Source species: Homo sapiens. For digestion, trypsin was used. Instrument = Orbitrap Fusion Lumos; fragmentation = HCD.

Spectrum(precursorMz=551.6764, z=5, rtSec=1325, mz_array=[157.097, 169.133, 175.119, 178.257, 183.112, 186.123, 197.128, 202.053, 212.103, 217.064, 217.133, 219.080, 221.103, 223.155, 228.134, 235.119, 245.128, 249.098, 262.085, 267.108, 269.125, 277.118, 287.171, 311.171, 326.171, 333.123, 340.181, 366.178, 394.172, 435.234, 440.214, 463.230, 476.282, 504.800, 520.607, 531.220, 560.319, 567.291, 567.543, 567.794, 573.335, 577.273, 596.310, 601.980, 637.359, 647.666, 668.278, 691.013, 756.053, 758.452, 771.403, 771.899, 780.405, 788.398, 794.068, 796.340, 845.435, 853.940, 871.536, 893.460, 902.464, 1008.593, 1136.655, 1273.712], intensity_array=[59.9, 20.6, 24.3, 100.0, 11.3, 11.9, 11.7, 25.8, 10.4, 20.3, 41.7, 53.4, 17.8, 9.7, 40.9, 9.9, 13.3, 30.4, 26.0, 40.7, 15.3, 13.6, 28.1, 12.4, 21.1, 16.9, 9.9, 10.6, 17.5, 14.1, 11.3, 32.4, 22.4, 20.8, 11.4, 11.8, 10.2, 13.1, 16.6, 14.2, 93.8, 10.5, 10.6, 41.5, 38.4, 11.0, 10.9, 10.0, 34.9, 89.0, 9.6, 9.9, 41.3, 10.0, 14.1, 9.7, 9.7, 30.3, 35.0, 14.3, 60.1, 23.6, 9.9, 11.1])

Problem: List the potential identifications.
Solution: GVAM[Oxidation]NPVEHPFGGGN[Deamidated]HQHIGKPSTIR 85%; alternatively GVAMNP[Oxidation]VEHPFGGGN[Deamidated]HQHIGKPSTIR 5%
Too few site-determining ions to place the modification firmly.

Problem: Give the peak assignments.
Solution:
- 157.097: b2
- 169.133: internal PV-CO
- 175.119: y1
- 186.123: y3-H2O^2+
- 197.128: internal PV
- 212.103: internal NP
- 217.133: internal PF-CO
- 219.080: internal AM[Oxidation]
- 228.134: b3
- 235.119: internal HP
- 245.128: internal PF
- 249.098: internal EH-H2O
- 262.085: internal M[Oxidation]N
- 267.108: internal EH
- 287.171: y5^2+
- 311.171: b4-CH4SO
- 326.171: internal PVE
- 333.123: internal AM[Oxidation]N
- 366.178: internal VEH
- 440.214: internal NPVE
- 463.230: internal PVEH
- 476.282: y4
- 504.800: y9^2+
- 520.607: y15^3+
- 531.220: internal PFGGGN[Deamidated]
- 560.319: y10-NH3^2+
- 573.335: y5
- 601.980: y17^3+
- 637.359: y11^2+
- 647.666: y18^3+
- 756.053: y21^3+
- 758.452: y7
- 771.403: y15-H2O^2+
- 771.899: y15-NH3^2+
- 780.405: y15^2+
- 794.068: y22^3+
- 853.940: y16^2+
- 871.536: y8
- 893.460: y17-H2O^2+
- 902.464: y17^2+
- 1008.593: y9
- 1136.655: y10
- 1273.712: y11

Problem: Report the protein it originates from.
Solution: Large ribosomal subunit protein uL2 (RPL8, P62917), residues 201 to 226.

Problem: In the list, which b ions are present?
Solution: b2 and b3.

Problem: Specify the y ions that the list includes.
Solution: y1, y4, y5, y7, y8, y9, y10, y11, y15, y16, y17, y18, y21 and y22.